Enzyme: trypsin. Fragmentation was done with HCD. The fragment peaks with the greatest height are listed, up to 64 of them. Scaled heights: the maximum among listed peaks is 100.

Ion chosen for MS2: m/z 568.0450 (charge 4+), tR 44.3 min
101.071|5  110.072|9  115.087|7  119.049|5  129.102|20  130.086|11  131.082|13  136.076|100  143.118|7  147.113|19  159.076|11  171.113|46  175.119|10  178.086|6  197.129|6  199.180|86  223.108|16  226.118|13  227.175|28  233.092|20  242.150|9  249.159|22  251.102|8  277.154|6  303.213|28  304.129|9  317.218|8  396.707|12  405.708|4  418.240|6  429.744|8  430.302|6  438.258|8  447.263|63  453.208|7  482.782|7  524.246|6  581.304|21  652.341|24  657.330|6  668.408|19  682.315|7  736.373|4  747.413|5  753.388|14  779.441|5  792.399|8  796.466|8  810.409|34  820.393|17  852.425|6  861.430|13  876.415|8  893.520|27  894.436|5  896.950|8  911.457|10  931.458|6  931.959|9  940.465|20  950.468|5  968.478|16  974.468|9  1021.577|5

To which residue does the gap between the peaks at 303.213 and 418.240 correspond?
The residue mass of aspartate (D) is 115.027, which matches the gap of 115.027.

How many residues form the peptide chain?
Length: 22 residues.

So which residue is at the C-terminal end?
K = lysine.

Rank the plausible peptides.
#1 ILYSAPRSTGPGTGTGTAYDRK (99%)

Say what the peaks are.
147.113 -> y1, 303.213 -> y2, 418.240 -> y3, 581.304 -> y4, 652.341 -> y5, 753.388 -> y6, 810.409 -> y7, 405.708 -> y7^2, 911.457 -> y8, 968.478 -> y9, 861.430 -> y17^2, 896.950 -> y18^2, 940.465 -> y19^2, 227.175 -> b2, 129.102 -> y1-H2O, 130.086 -> y1-NH3, 792.399 -> y7-H2O, 396.707 -> y7-H2O^2, 894.436 -> y8-NH3, 950.468 -> y9-H2O, 852.425 -> y17-H2O^2, 931.458 -> y19-H2O^2, 931.959 -> y19-NH3^2, 199.180 -> a2, 131.082 -> internal-SA-CO, 159.076 -> internal-SA, 223.108 -> internal-YS-CO, 233.092 -> internal-YS-H2O, 249.159 -> internal-LY-CO, 251.102 -> internal-YS, 277.154 -> internal-LY, 136.076 -> immonium Y